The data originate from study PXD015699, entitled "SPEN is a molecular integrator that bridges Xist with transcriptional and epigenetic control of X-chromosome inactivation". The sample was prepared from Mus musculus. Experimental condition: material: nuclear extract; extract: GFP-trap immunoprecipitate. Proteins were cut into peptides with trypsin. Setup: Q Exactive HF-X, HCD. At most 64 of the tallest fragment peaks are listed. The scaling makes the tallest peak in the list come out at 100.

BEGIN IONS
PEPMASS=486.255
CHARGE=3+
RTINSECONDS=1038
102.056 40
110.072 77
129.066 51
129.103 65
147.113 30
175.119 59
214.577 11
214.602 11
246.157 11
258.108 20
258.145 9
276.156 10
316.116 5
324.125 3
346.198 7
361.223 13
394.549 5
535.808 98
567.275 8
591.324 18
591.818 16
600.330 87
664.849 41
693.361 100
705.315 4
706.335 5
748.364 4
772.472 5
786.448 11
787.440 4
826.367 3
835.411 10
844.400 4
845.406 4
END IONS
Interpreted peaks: 175.119 is y1 +R, 361.223 is y3 +SV, 786.448 is y7, 535.808 is y10²⁺ +GAR, 600.330 is y11²⁺ +E, 664.849 is y12²⁺ +E, 693.361 is y13²⁺ +G, 129.066 is b2 +AG, 258.108 is b3 +E, 591.324 is y11-H2O²⁺, 591.818 is y11-NH3²⁺, 258.145 is internal-KE, 316.116 is internal-GEE, 102.056 is immonium E
Best candidate: AGEEGARPAKESVR 99%
Elemental formula: C59H101N21O22 | Share of listed intensity explained: 67% | Backbone bonds with an ion: 7 of 13 | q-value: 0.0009 | Protein: Probable fibrosin-1 (Fbrs, Q8R089) | Measured neutral mass: 1455.743 Da | Order not shown by the fragments: G5-R7, P8-E11, S12-V13